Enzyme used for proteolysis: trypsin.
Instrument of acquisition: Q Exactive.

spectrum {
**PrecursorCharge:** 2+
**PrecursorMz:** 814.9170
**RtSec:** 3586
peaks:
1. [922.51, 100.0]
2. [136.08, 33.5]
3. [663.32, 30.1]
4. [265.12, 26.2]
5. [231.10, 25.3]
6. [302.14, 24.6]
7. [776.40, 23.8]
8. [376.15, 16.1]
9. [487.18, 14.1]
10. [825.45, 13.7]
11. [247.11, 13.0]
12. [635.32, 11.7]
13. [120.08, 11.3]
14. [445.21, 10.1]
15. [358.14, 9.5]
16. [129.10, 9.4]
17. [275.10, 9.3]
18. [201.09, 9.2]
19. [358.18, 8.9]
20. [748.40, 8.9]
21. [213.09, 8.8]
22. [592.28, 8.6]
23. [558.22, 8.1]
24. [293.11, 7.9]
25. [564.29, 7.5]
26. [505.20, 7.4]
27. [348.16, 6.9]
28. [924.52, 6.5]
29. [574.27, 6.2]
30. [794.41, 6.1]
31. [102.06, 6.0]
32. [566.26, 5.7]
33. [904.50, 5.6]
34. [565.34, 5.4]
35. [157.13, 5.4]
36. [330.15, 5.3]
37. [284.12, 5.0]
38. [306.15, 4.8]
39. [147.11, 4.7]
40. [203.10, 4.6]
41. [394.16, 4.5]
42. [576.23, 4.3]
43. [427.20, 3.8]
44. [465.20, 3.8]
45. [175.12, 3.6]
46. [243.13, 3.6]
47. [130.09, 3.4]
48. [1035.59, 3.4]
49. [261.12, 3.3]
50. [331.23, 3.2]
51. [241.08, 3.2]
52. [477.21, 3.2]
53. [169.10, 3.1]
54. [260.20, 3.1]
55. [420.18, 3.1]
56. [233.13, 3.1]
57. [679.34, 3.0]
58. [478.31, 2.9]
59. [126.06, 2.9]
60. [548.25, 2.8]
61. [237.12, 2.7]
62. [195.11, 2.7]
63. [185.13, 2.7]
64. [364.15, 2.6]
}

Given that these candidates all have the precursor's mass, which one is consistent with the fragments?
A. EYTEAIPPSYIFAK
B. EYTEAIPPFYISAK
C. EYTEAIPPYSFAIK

C, peptide EYTEAIPPYSFAIK. Compare the matched b and y ions: 7 for A, 6 for B and 10 for C.

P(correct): 0.99
Ion assignments: 147.11 [y1]; 260.20 [y2]; 331.23 [y3]; 478.31 [y4]; 565.34 [y5]; 825.45 [y7]; 922.51 [y8]; 1035.59 [y9]; 293.11 [b2]; 394.16 [b3]; 129.10 [y1-H2O]; 130.09 [y1-NH3]; 904.50 [y8-H2O]; 275.10 [b2-H2O]; 376.15 [b3-H2O]; 505.20 [b4-H2O]; 576.23 [b5-H2O]; 102.06 [a1]; 265.12 [a2]; 157.13 [internal AI-CO]; 185.13 [internal AI]; 195.11 [internal PP]; 201.09 [internal EA]; 203.10 [internal TE-CO]; 213.09 [internal TE-H2O]; 231.10 [internal TE]; 233.13 [internal PY-CO]; 261.12 [internal PY]; 284.12 [internal TEA-H2O]; 302.14 [internal TEA]; 306.15 [internal SFA]; 330.15 [internal PYS-H2O]; 348.16 [internal PYS]; 358.18 [internal PPY]; 445.21 [internal PPYS]; 465.20 [internal YTEA]; 592.28 [internal PPYSF]; 663.32 [internal PPYSFA]; 679.34 [internal PYSFAI]; 120.08 [immonium F]; 136.08 [immonium Y]